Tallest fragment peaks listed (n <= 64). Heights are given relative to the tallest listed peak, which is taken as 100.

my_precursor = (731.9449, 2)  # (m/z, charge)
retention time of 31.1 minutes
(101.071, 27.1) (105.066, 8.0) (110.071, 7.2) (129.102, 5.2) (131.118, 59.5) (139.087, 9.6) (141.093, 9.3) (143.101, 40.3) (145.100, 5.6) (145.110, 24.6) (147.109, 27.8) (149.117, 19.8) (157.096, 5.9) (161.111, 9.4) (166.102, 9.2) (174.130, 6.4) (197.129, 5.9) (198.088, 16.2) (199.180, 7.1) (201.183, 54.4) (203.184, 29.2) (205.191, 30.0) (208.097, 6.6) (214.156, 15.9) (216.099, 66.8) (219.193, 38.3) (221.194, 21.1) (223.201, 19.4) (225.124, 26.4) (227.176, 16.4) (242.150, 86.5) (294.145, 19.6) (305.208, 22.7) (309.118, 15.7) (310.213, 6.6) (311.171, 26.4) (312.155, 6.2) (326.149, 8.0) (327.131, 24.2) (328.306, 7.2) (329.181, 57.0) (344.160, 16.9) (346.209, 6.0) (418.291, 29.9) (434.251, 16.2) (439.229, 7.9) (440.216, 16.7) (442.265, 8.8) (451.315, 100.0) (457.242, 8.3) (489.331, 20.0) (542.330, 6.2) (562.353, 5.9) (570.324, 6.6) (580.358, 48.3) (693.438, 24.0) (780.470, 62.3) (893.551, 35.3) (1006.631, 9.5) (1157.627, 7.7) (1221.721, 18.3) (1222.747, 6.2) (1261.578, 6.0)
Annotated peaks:
ion	m/z
y1+ +K[+304.2054]	451.315
y2+ +E	580.358
y3+ +L	693.438
y4+ +S	780.470
y5+ +L	893.551
y6+ +L	1006.631
y8+ +SQ	1221.721
b2+ +LQ	242.150
b3+ +S	329.181
b4+ +Q	457.242
b5+ +L	570.324
y2-H2O+	562.353
b2-NH3+	225.124
b3-H2O+	311.171
b3-NH3+	312.155
b4-H2O+	439.229
b4-NH3+	440.216
a2+	214.156
internal QS-H2O	198.088
internal LL-CO	199.180
internal QS	216.099
internal LL	227.176
internal SQLL	442.265
imm. Q	101.071
whole tag	305.208
Shortlist:
* LQSQLLSLEK[+304.2054] [0.50]
* LQSQLLSIEK[+304.2054] [0.50]
Precursor neutral mass: 1461.875 Da

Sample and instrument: The digesting enzyme was trypsin. MS instrument: Q Exactive.